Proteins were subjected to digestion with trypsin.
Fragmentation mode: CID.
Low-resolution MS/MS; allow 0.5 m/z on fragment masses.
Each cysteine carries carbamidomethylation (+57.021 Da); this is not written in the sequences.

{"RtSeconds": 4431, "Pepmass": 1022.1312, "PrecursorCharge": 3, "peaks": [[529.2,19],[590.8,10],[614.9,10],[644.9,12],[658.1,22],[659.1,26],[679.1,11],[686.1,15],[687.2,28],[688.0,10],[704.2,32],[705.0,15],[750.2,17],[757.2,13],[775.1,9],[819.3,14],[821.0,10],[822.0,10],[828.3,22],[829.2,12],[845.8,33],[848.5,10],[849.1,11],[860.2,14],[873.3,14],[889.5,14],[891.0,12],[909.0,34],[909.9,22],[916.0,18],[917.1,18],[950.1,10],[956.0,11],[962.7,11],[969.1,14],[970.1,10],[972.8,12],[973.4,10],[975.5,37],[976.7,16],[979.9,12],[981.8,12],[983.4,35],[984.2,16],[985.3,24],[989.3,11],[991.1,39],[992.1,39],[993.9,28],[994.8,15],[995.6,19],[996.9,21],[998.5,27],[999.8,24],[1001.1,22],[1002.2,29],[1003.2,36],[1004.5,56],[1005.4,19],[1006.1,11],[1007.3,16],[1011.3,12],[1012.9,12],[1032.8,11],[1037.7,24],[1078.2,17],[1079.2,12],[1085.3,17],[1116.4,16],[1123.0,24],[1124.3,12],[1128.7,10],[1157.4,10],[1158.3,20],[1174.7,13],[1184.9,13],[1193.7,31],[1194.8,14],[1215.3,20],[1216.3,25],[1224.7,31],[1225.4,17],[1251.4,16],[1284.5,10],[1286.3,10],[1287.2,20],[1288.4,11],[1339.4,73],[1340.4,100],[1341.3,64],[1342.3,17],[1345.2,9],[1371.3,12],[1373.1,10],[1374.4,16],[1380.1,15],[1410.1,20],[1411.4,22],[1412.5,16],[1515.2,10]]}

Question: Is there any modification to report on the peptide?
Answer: Nope.

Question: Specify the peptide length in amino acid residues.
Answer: It contains 30 residues.

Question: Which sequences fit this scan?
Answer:
1) DGFWEPHQEASSGSGFGPLSGLAADASVCK (high, 99%)

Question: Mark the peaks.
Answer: 750.2 y7, 891.0 y19^2+, 993.9 b19^2+, 1037.7 b20^2+, 1158.3 b23^2+ or y24-18^2+, 1193.7 b24^2+, 1284.5 b11, 1373.1 y27^2+